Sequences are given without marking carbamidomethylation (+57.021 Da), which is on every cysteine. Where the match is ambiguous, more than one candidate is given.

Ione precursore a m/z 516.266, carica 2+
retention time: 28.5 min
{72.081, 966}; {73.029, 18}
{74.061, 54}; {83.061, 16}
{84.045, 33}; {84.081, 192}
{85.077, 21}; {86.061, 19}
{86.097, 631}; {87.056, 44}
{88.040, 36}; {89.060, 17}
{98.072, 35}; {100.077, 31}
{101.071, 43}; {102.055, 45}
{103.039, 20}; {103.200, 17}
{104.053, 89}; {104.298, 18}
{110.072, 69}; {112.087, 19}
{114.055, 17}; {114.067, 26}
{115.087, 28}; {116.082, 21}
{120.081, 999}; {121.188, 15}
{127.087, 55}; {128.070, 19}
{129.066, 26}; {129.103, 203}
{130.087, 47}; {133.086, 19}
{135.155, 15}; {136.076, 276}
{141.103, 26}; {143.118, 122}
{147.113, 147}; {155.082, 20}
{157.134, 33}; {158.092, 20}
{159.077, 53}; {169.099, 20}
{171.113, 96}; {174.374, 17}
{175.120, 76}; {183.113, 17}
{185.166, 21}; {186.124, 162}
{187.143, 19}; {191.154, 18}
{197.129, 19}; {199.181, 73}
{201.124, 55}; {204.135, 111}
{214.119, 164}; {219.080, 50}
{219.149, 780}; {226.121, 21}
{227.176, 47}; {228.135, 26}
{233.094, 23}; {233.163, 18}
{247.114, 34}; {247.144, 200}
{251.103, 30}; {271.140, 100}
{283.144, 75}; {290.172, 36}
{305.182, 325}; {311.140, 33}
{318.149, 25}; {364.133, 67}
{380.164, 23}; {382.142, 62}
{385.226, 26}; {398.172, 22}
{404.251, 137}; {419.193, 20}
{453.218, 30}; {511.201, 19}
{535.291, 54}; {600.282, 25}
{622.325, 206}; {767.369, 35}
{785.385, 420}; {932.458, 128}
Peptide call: VFYSMVTGK
Probability: 99%
Mods: none
Matched intensity: 70%
Cleavages seen: 8 of 8
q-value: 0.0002
From protein: PTS system, glucose subfamily, IIA component (ptbA, B0MHY1)
Peak identities: y1 +K (147.113); y2 +G (204.135); y3 +T (305.182); y4 +V (404.251); y5 +M (535.291); y6 +S (622.325); y7 +Y (785.385); y8 +F (932.458); b2 +VF (247.144); y1-H2O (129.103); y1-NH3 (130.087); y2-H2O (186.124); a2 (219.149); internal TG (159.077); internal VT-H2O (183.113); internal VT (201.124); internal SM (219.080); internal YS-H2O (233.094); internal YS (251.103); internal FY-CO (283.144); internal FY (311.140); internal SMV (318.149); internal YSM-H2O (364.133); internal FYS-H2O (380.164); internal YSM (382.142); internal FYS (398.172); Imm-V (72.081); Imm-T (74.061); Imm-K-NH3 (84.081); Imm-M (104.053); Imm-F (120.081); Imm-Y (136.076)

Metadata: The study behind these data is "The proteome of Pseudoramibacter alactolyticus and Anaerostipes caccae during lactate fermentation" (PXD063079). Species in the dataset: Anaerostipes caccae and Pseudoramibacter alactolyticus. Sample details: material: cells; time: mid-exponential phase. Proteins were digested with trypsin. Note that the data were acquired on Q Exactive with HCD fragmentation.